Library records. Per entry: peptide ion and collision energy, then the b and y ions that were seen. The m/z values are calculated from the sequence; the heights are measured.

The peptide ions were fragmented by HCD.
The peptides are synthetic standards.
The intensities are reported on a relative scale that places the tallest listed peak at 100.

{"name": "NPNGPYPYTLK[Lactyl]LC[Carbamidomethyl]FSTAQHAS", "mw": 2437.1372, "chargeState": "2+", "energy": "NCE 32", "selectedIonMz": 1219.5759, "mz_values": [212.1030, 314.1459, 326.1459, 383.1674, 442.2045, 480.2201, 513.2416, 614.2892, 643.2834, 659.3273, 701.3213, 848.3897, 903.3995, 912.9349, 1004.4472, 1063.0066, 1114.0281, 1317.6473, 1430.7314, 1434.7046, 1925.9102], "intensity_values": [96, 100, 12, 56, 21, 21, 4, 20, 67, 41, 58, 24, 34, 6, 3, 4, 4, 6, 21, 4, 3], "label": ["b2", "y3", "b3", "b4", "y4", "b5", "y5", "y6", "b6", "b11^2", "y7", "y8", "b8", "b15^2", "b9", "b18^2", "y19^2", "b11", "b12", "y12", "b16"]}

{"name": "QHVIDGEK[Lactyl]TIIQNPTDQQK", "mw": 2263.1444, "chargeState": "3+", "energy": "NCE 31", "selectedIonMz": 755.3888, "mz_values": [138.0893, 147.1128, 266.1248, 275.1714, 297.1557, 358.6823, 365.1932, 403.2299, 415.7038, 478.2773, 479.7331, 490.2458, 518.2569, 536.2751, 540.7697, 593.3042, 597.3117, 619.3046, 650.3256, 653.8537, 716.3574, 717.8830, 743.3990, 779.3682, 830.4003, 836.4310, 958.4589, 979.4843, 1071.5430, 1080.5320, 1184.6270, 1193.6161, 1285.6747, 1306.7002, 1434.7587, 1548.8016], "intensity_values": [1, 15, 11, 8, 1, 22, 17, 14, 2, 12, 5, 12, 24, 4, 17, 4, 4, 11, 3, 1, 100, 1, 1, 30, 63, 1, 33, 15, 38, 23, 10, 14, 9, 5, 1, 1], "label": ["y2^2", "y1", "b2", "y2", "b5^2", "y6^2", "b3", "y3", "y7^2", "b4", "y8^2", "b8^2", "y4", "y9^2", "b9^2", "b5", "b10^2", "y5", "b6", "b11^2", "y6", "b12^2", "y12^2", "b7", "y7", "y14^2", "y8", "b8", "y9", "b9", "y10", "b10", "y11", "b11", "b12", "b13"]}

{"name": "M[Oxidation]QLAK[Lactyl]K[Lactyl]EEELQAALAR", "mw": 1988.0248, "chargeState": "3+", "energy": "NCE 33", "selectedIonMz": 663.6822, "mz_values": [175.1190, 246.1561, 276.1013, 359.2401, 389.1853, 430.2773, 460.2224, 501.3144, 629.3729, 660.3385, 742.4570, 871.4996, 989.4972, 1000.5422, 1129.5848], "intensity_values": [100, 30, 25, 19, 35, 33, 15, 80, 90, 42, 37, 29, 16, 28, 18], "label": ["y1", "y2", "b2", "y3", "b3", "y4", "b4", "y5", "y6", "b5", "y7", "y8", "b7", "y9", "y10"]}

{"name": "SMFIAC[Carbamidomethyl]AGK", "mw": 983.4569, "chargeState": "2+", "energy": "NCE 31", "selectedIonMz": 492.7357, "mz_values": [147.1128, 204.1343, 219.0798, 275.1714, 366.1482, 383.6995, 435.2020, 479.2323, 506.2391, 550.2694, 619.3232, 766.3916, 897.4321], "intensity_values": [51, 16, 73, 26, 13, 10, 36, 8, 98, 2, 75, 100, 4], "label": ["y1", "y2", "b2", "y3", "b3", "y7^2", "y4", "b4", "y5", "b5", "y6", "y7", "y8"]}

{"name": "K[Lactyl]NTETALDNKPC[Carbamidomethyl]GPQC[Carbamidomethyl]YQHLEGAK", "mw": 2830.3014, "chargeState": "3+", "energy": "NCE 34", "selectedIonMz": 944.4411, "mz_values": [147.1128, 275.1714, 315.1663, 404.2140, 416.2140, 517.2980, 654.3569, 945.4524, 1387.6423, 1444.6737], "intensity_values": [14, 30, 61, 27, 35, 15, 29, 100, 15, 26], "label": ["y1", "y3", "b2", "y4", "b3", "y5", "y6", "b8", "y12", "b12"]}

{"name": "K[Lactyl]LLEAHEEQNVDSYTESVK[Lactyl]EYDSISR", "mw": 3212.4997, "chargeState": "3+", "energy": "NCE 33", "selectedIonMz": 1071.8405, "mz_values": [175.1190, 262.1510, 314.2074, 375.2350, 427.2915, 462.2671, 511.7613, 556.3341, 577.2940, 632.8120, 682.3463, 739.8597, 740.3574, 764.4301, 869.4000, 893.4727, 1022.5153, 1069.5160, 1150.5739, 1168.5845, 1255.6165, 1264.6168, 1363.6852, 1384.6591, 1478.7122, 1485.7068, 1565.7441, 1648.7700, 1735.8021], "intensity_values": [18, 23, 24, 6, 12, 52, 4, 5, 22, 34, 7, 7, 57, 9, 57, 8, 17, 100, 21, 30, 43, 24, 19, 31, 13, 30, 6, 6, 7], "label": ["y1", "y2", "b2", "y3", "b3", "y4", "b8^2", "b4", "y5", "b10^2", "b11^2", "b12^2", "y6", "b6", "y7", "b7", "b8", "y8", "b9", "y9", "y10", "b10", "b11", "y11", "b12", "y12", "b13", "y13", "y14"]}

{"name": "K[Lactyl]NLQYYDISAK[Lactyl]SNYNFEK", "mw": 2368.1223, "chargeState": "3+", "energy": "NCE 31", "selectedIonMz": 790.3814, "mz_values": [147.1128, 276.1554, 315.1663, 428.2504, 537.2667, 551.2642, 556.3090, 630.2988, 700.3301, 719.3723, 744.3542, 814.3730, 882.4356, 901.4050, 997.4625, 1027.9889, 1085.0104, 1101.5211, 1110.5466, 1172.5582, 1259.5902, 1268.6157, 1372.6743], "intensity_values": [73, 5, 44, 45, 39, 20, 26, 13, 18, 36, 7, 30, 11, 100, 46, 4, 3, 43, 6, 34, 24, 1, 1], "label": ["y1", "y2", "b2", "b3", "y4", "y8^2", "b4", "y10^2", "y5", "b5", "y12^2", "y6", "b6", "y7", "b7", "y16^2", "y17^2", "y8", "b8", "y9", "y10", "b10", "y11"]}

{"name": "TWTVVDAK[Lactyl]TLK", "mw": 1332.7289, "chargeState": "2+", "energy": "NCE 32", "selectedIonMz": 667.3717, "mz_values": [147.1128, 260.1969, 288.1343, 361.2445, 389.1819, 423.7502, 473.2844, 487.2531, 523.8082, 561.3607, 616.8479, 632.3978, 747.4247, 846.4931, 945.5615, 1046.6093, 1232.6885], "intensity_values": [16, 6, 98, 20, 25, 2, 1, 1, 1, 18, 1, 34, 46, 81, 45, 100, 1], "label": ["y1", "y2", "b2", "y3", "b3", "y7^2", "y8^2", "b8^2", "y9^2", "y4", "y10^2", "y5", "y6", "y7", "y8", "y9", "y10"]}

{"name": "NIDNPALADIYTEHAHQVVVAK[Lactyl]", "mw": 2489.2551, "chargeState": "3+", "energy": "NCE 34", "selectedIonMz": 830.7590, "mz_values": [110.0706, 228.1343, 343.1612, 457.2041, 727.3754, 783.9174, 841.4308, 852.4938, 876.9494, 933.4915, 969.0100, 1017.5364, 1074.5579, 1132.0713, 1189.6324, 1290.6801, 1453.7434, 1566.8275, 1681.8544, 1752.8915], "intensity_values": [25, 100, 35, 6, 6, 17, 25, 9, 30, 31, 7, 48, 7, 13, 8, 25, 24, 9, 19, 15], "label": ["y1^2", "b2", "b3", "b4", "y12^2", "y13^2", "y14^2", "y7", "y15^2", "y16^2", "y17^2", "y18^2", "y19^2", "y20^2", "y10", "y11", "y12", "y13", "y14", "y15"]}